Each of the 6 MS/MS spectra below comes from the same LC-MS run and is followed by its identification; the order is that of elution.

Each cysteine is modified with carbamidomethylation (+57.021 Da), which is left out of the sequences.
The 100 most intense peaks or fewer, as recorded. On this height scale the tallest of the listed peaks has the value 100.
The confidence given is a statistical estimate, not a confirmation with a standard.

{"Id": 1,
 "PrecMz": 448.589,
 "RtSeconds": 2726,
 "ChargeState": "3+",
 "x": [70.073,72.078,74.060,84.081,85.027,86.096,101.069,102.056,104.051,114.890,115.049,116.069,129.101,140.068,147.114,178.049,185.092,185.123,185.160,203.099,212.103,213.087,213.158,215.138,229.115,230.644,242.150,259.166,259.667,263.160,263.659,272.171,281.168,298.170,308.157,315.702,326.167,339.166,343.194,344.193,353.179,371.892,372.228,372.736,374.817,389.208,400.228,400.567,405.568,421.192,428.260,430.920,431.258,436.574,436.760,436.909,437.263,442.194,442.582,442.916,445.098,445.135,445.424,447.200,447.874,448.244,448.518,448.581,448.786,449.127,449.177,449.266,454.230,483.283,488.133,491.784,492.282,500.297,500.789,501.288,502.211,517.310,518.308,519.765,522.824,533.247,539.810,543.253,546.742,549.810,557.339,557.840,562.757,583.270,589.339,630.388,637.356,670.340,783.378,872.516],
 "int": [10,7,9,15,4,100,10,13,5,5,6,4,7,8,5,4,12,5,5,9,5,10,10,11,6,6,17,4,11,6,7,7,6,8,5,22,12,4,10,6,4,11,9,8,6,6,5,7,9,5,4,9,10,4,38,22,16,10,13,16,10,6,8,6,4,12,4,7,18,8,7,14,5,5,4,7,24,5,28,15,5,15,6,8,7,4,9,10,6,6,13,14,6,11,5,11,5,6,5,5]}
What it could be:
1. ETLQEIIGQGKK | high, 99%
Peak labels: y1++ (74.060), imm(K-NH3) (84.081), imm(L/I) (86.096), a1 (102.056), y1-H2O (129.101), y1 (147.114), a2 (203.099), b2-H2O (213.087), internal TL (215.138), y4++ (230.644), internal LQ (242.150), y6++ (315.702), b3-H2O (326.167), internal TLQ (343.194), y10+++ (371.892), y10+++ iso1 (372.228), y8++ (436.760), y8++ iso1 (437.263), prec-H2O+++ (442.582), prec-NH3+++ (442.916), b4-H2O (454.230), y9-H2O++ (491.784), y9-NH3++ (492.282), y9++ (500.789), y9++ iso1 (501.288), y5 (517.310), y10++ (557.339), y10++ iso1 (557.840), b5-H2O (583.270), y6 (630.388), y8 (872.516)

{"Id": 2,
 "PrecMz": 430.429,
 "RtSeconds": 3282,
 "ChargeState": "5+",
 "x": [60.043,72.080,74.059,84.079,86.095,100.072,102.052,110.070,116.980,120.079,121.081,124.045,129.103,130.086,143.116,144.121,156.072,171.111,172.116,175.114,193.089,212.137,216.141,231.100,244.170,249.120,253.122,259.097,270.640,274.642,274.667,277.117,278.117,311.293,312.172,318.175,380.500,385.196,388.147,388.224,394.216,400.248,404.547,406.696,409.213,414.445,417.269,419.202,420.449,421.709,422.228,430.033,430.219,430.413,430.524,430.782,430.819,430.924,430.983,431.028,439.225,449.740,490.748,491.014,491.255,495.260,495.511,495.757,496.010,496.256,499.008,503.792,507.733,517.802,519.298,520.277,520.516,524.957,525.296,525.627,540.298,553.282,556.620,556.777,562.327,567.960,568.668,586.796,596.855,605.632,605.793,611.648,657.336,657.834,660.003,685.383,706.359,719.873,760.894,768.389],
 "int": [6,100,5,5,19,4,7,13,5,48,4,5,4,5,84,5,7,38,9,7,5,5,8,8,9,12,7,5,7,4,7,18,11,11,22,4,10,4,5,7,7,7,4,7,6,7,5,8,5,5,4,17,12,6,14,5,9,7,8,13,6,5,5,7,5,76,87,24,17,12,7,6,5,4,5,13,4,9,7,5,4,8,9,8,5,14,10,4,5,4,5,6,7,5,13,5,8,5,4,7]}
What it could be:
1. AVFEELKETPHVVELDHR | fairly high, 95%
Peak labels: imm(V) (72.080), imm(T) (74.059), imm(K-NH3) (84.079), imm(L/I) (86.095), imm(H) (110.070), imm(F) (120.079), imm(F) iso1 (121.081), a2 (143.116), a2 iso1 (144.121), b2 (171.111), b2 iso1 (172.116), y1 (175.114), y2 (312.172), b3 (318.175), y13+++ (524.957), y13+++ iso1 (525.296), y13+++ iso2 (525.627), y4 (540.298), y14+++ (567.960), y11-H2O++ (657.336), y11-H2O++ iso1 (657.834), y16+++ (660.003), y6 (768.389)

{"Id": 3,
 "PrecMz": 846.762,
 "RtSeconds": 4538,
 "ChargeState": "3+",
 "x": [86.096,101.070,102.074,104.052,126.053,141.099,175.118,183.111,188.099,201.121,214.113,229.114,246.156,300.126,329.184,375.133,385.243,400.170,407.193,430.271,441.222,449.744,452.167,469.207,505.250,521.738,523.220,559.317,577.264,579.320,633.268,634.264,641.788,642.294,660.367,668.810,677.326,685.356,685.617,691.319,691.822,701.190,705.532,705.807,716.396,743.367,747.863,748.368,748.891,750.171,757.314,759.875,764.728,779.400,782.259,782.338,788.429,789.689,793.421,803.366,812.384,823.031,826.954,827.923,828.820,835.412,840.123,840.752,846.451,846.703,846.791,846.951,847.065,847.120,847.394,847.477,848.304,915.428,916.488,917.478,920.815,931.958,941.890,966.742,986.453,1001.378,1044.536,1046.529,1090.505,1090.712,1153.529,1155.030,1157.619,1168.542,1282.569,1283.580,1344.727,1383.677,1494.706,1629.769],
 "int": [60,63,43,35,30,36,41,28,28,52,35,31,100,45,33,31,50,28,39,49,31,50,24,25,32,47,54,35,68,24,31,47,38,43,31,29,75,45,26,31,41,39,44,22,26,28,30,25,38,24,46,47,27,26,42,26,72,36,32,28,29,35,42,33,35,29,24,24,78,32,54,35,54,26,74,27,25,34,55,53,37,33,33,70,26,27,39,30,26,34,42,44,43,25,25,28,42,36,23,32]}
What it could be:
1. IHEQSLADMQEVLQQQTEAIAR | high, 99%
Peak labels: imm(L/I) (86.096), imm(Q) (101.070), imm(M) (104.052), y1 (175.118), y2 (246.156), internal DMQ (375.133), y4 (430.271), y8-H2O++ (449.744), y5 (559.317), b10++ (577.264), y10++ (579.320), b11-NH3++ (633.268), b11++ (641.788), b11++ iso1 (642.294), y6 (660.367), b12++ (691.319), b12++ iso1 (691.822), b13++ (747.863), b13++ iso1 (748.368), y13-NH3++ (748.891), b7 (779.400), y7 (788.429), b14-NH3++ (803.366), prec-H2O+++ (840.752), y8 (916.488), y9 (1044.536), b19++ (1090.505), b10 (1153.529), y10 (1157.619), b11 (1282.569), b11 iso1 (1283.580), b13 (1494.706)

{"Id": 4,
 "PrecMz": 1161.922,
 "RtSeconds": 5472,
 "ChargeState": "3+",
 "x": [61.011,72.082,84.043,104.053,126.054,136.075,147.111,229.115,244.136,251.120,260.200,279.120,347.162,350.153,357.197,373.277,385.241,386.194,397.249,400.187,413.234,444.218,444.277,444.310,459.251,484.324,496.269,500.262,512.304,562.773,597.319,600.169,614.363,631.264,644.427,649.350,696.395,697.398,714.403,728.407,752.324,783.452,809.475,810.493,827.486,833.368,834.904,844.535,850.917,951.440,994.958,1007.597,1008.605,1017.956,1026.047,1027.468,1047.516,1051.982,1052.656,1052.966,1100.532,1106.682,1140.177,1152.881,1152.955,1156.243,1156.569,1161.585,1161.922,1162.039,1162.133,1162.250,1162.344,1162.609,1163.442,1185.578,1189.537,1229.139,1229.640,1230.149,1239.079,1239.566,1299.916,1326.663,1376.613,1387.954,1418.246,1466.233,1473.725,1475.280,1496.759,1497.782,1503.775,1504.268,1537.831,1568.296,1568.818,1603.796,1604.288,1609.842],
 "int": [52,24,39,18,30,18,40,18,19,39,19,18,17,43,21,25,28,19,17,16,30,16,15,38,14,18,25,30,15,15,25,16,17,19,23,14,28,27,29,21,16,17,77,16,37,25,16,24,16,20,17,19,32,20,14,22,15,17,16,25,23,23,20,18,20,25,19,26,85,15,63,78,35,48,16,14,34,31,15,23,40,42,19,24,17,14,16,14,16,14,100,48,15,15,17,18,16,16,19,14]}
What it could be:
1. MFAGAGGGALGHPPPDSPTLDSSEQVYISSLALLK | high, 99%
Peak labels: imm(V) (72.082), imm(E-H2O) (84.043), imm(M) (104.053), imm(Y) (136.075), y1 (147.111), a2 (251.120), y2 (260.200), b2 (279.120), b3 (350.153), y3 (373.277), internal SLAL (385.241), y4 (444.310), b13++ (562.773), b8-H2O (631.264), y6 (644.427), y8 (844.535), y9 (1007.597), y19++ (1026.047), b12 (1027.468), b23-H2O++ (1051.982), y10 (1106.682), prec-NH3+++ (1156.243), prec-NH3+++ iso1 (1156.569), prec+++ (1161.922), prec+++ iso1 (1162.250), b25++ (1189.537), y23++ (1229.139), y23++ iso1 (1229.640), y23++ iso2 (1230.149), b26++ (1239.079), y27++ (1418.246), y29-H2O++ (1466.233), y29++ (1475.280), y30++ (1503.775), y30++ iso1 (1504.268), y14 (1537.831), b33-H2O++ (1603.796), b33-H2O++ iso1 (1604.288)

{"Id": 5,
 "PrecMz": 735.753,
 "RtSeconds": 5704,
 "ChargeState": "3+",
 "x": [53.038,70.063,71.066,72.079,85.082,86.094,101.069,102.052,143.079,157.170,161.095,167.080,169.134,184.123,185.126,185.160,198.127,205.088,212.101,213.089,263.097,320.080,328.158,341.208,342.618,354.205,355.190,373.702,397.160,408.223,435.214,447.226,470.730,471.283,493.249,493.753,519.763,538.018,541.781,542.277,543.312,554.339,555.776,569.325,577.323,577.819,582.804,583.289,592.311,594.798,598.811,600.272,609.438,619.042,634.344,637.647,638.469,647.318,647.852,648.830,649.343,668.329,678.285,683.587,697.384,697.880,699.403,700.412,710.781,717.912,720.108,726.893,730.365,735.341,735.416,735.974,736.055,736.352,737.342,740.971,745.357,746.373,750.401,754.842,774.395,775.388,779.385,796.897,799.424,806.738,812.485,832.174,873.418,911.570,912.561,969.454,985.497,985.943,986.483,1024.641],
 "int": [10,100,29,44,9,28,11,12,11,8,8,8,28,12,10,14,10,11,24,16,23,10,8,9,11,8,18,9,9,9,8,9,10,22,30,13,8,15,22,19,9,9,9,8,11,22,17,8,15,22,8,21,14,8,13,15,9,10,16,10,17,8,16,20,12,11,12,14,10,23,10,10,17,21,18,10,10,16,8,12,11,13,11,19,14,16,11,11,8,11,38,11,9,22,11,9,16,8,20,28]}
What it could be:
1. LFHNYVPNPVLVIIDVQPK | fairly high, 90%
Peak labels: imm(P) (70.063), imm(V) (72.079), imm(L/I) (86.094), internal VPNP (408.223), y4 (471.283), b8++ (493.249), b8++ iso1 (493.753), b9++ (541.781), b10-NH3++ (582.804), b11++ (647.852), b12++ (697.384), b12++ iso1 (697.880), y6 (699.403), b6 (774.395), y7 (812.485), y8 (911.570), b8 (985.497), y9 (1024.641)

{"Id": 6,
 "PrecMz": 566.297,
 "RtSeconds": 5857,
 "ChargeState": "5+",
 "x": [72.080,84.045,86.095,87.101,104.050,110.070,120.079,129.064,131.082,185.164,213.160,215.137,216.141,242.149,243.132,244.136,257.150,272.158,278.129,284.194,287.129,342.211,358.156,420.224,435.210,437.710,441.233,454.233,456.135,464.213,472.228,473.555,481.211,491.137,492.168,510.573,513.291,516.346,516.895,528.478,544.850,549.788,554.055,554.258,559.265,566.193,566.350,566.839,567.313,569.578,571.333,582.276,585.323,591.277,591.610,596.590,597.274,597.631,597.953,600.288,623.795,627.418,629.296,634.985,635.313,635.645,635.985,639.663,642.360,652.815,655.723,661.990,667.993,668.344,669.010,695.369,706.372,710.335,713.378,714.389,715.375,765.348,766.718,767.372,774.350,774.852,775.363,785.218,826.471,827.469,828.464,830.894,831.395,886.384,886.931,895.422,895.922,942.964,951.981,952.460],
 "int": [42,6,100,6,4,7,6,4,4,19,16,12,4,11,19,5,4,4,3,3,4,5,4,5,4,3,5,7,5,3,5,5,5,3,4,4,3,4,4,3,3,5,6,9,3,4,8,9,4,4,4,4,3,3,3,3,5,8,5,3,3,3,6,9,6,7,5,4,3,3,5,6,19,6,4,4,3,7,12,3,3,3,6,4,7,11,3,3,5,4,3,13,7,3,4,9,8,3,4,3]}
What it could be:
1. LQSALEAIVLEIEDVSHQHASHAAMK | fairly high, 90%
Peak labels: imm(V) (72.080), imm(E-H2O) (84.045), imm(L/I) (86.095), imm(M) (104.050), imm(H) (110.070), internal IV-CO (185.164), internal IV (213.160), internal LE-CO (215.137), internal LE-CO iso1 (216.141), b2 (242.149), internal LE (243.132), internal LE iso1 (244.136), internal SAL (272.158), internal AIV (284.194), internal IED (358.156), y4 (420.224), y12+++ (435.210), y13+++ (473.555), b5 (513.291), y15+++ (554.258), y10++ (559.265), y16+++ (597.274), y17+++ (634.985), y17+++ iso1 (635.313), y17+++ iso2 (635.645), y17+++ iso3 (635.985), y18+++ (667.993), b7-H2O (695.369), b7 (713.378), y14-H2O++ (765.348), y14++ (774.350), y14++ iso1 (774.852), b8 (826.471), b8 iso1 (827.469), y15++ (830.894), y15++ iso1 (831.395), y16++ (895.422), y16++ iso1 (895.922), y17-H2O++ (942.964)

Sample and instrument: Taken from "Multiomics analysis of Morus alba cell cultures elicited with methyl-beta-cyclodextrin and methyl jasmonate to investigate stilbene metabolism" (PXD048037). Derived from Morus alba. Sample details: material: suspension culture cells; extract: total protein, phenol extraction, tryptic digest. Enzyme used for proteolysis: trypsin. Tandem mass spectra were obtained on 6550 iFunnel Q-TOF LC/MS by means of CID fragmentation.